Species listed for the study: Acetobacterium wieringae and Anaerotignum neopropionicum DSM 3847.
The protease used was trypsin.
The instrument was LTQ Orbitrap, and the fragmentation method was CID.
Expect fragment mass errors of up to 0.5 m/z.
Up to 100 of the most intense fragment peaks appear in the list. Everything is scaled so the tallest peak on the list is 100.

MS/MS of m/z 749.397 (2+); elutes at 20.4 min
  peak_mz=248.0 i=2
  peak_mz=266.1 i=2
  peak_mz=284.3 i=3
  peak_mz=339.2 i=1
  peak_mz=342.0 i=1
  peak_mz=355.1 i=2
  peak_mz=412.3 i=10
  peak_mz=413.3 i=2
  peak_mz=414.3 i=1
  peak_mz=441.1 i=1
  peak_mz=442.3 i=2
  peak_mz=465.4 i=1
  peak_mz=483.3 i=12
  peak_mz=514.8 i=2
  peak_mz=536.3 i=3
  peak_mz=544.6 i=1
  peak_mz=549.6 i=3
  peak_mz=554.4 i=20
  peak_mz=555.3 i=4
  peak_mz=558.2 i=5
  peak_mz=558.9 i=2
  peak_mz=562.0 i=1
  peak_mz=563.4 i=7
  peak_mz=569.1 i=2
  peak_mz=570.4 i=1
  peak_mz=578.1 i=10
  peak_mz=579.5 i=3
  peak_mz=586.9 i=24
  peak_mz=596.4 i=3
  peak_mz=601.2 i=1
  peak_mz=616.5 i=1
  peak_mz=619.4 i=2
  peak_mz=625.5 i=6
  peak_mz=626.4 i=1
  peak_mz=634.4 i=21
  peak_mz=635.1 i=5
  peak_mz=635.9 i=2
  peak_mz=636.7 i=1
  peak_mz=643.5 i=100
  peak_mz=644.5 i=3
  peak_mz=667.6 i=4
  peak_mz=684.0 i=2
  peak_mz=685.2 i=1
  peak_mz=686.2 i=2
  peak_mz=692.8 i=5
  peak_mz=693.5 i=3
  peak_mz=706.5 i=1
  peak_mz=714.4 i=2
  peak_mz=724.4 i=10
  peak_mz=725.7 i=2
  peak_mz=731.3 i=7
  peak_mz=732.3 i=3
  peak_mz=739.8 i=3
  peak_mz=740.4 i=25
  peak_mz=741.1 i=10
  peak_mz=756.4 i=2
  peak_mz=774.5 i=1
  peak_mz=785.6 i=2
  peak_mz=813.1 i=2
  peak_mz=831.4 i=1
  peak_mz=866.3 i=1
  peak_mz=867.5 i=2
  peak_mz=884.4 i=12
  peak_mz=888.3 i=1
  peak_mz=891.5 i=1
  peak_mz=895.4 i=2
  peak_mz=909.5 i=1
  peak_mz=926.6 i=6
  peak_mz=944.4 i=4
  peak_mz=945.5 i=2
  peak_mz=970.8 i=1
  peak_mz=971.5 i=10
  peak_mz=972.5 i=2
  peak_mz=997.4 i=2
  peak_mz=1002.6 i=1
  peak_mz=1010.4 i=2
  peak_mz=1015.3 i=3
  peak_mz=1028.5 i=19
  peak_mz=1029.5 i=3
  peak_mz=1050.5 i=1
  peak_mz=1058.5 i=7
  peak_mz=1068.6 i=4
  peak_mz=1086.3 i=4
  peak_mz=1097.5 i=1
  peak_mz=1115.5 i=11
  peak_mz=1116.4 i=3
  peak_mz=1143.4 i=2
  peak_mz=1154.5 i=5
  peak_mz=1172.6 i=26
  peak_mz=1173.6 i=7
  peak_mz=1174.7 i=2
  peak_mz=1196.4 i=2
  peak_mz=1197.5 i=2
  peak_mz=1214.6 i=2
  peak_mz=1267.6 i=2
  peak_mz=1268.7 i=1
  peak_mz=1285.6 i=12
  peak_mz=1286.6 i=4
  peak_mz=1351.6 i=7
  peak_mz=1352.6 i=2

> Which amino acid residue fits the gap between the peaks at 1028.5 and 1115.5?
The peaks are 87.0 apart, matching serine (S) with residue mass 87.0.

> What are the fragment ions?
284.3 y2 +HK, 412.3 y4 +GA, 483.3 y5 +A, 554.4 y6 +A, 724.4 y8 +GI, 884.4 y9 +C[+57.0215], 971.5 y10 +S, 1028.5 y11 +G, 514.8 y11 2+, 1115.5 y12 +S, 1172.6 y13 +G, 586.9 y13 2+, 1285.6 y14 +I, 643.5 y14 2+, 944.4 b10, 1214.6 b14, 1351.6 b15 +H, 536.3 y6-H2O, 867.5 y9-NH3, 634.4 y14-H2O 2+, 596.4 b7-H2O, 926.6 b10-H2O, 997.4 b11-H2O, 1068.6 b12-H2O, 442.3 a5, 740.4 parent-H2O 2+, 413.3 y4 isotope, 555.3 y6 isotope, 945.5 b10 isotope, 972.5 y10 isotope, 1029.5 y11 isotope, 1116.4 y12 isotope, 1173.6 y13 isotope, 1286.6 y14 isotope, 1352.6 b15 isotope

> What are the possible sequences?
IVIGSGSC[+57.0215]GIAAGAHK - confident, 99%

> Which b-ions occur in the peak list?
b10, b14 and b15.

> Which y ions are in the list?
y2, y4, y5, y6, y8, y9, y10, y11, y12, y13 and y14.